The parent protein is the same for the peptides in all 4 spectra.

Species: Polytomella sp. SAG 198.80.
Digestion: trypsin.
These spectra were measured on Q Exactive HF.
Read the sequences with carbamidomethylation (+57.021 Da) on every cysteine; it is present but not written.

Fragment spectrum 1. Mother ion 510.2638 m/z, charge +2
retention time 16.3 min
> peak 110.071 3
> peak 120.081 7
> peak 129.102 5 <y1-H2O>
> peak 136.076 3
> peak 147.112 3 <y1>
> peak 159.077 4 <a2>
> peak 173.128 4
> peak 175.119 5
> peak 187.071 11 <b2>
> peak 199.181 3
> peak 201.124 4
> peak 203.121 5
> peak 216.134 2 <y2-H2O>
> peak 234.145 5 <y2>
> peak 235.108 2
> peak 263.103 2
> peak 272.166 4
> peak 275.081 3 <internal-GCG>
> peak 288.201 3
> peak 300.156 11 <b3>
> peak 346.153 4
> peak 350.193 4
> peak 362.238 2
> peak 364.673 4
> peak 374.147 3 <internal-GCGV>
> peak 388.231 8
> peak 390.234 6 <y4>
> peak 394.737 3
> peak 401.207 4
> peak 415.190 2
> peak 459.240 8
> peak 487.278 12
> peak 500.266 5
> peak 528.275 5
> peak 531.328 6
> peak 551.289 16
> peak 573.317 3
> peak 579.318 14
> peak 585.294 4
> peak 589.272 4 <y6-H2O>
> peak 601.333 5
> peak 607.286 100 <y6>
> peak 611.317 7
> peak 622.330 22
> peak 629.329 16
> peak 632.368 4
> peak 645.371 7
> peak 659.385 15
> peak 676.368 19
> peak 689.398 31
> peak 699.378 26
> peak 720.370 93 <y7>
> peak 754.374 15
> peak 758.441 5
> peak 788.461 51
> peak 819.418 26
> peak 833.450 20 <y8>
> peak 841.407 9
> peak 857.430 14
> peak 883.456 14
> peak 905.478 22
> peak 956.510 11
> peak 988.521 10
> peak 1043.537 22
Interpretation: DALLGCGVSK, 99%

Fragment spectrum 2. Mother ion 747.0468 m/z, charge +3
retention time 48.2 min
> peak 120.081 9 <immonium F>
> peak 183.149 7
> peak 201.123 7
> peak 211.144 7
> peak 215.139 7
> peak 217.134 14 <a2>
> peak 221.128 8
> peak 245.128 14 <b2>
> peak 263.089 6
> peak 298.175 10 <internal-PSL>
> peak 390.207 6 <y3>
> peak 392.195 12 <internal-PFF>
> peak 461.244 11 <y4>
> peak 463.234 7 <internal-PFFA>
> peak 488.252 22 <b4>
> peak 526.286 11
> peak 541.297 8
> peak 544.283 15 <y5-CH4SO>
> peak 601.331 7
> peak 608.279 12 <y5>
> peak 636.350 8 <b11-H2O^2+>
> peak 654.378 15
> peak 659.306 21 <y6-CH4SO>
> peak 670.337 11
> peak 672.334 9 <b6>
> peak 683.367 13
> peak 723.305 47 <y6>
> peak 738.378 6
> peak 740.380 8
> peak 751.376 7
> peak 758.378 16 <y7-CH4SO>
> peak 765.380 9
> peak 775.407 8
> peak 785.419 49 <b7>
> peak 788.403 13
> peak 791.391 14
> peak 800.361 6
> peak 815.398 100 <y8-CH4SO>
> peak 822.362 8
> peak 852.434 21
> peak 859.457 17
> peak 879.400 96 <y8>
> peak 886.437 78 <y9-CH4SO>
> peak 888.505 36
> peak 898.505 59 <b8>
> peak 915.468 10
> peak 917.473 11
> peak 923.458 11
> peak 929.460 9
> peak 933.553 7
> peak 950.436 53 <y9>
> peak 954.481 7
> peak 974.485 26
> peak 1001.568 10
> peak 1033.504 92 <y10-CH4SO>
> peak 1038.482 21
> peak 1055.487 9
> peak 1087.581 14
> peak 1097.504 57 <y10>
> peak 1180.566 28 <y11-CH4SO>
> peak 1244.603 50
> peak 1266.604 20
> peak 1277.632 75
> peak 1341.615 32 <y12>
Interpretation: IMKDPSLIPFFAGVDM[Oxidation]ASQR, 99%

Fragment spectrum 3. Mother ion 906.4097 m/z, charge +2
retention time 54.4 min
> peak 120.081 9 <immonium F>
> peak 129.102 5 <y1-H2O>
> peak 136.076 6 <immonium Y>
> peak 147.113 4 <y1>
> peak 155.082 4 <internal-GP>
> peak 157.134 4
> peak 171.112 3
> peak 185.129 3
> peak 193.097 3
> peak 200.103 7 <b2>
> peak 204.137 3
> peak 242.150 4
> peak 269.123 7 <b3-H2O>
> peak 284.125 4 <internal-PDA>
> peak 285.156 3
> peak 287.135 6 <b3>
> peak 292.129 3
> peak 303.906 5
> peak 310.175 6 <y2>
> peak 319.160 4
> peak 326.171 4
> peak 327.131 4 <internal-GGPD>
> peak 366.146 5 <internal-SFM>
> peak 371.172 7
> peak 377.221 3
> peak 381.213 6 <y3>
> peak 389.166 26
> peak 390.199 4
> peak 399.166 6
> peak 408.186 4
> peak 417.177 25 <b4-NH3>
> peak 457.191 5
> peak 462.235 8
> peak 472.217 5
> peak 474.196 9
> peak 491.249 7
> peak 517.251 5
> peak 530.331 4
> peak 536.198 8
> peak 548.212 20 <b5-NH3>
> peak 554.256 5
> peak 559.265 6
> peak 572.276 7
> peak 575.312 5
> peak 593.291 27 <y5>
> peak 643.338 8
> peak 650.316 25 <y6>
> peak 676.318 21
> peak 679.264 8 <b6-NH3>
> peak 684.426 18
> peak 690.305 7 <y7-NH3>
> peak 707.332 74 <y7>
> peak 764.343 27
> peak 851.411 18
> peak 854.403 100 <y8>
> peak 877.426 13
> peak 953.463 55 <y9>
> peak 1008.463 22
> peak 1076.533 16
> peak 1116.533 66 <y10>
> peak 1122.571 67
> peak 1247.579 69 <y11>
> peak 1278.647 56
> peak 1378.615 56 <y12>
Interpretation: QASFMMYVFGGPDAYK, 99%

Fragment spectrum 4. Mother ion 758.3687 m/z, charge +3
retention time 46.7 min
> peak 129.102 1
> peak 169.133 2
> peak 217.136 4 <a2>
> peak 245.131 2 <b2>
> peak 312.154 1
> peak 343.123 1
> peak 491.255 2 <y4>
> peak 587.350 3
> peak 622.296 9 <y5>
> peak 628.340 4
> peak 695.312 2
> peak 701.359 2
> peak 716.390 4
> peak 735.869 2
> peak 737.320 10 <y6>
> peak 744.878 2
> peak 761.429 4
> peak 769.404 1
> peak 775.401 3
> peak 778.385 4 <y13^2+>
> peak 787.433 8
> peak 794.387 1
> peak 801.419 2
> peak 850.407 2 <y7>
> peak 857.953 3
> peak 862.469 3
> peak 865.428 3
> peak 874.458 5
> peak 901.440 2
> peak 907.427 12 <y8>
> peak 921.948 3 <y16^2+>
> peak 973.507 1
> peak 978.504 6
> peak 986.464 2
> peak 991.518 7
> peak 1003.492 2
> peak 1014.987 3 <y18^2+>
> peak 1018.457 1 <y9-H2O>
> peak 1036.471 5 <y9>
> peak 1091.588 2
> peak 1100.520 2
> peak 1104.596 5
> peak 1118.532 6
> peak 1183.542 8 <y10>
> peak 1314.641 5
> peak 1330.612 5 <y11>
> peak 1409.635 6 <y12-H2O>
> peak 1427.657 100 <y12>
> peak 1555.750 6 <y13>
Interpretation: IMADSSLKPFFEGIDMSTQR, 99%

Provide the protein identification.
Group 1 truncated hemoglobin (PPAR00522_LOCUS21162, A0A7S0VKG0, Polytomella parva).

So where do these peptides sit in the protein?
IMKDPSLIPFFAGVDMASQR (49-68), QASFMMYVFGGPDAYK (71-86), DALLGCGVSK (117-126), IMADSSLKPFFEGIDMSTQR (174-193).

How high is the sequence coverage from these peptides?
Residue count: 66 covered of 286 total (23%).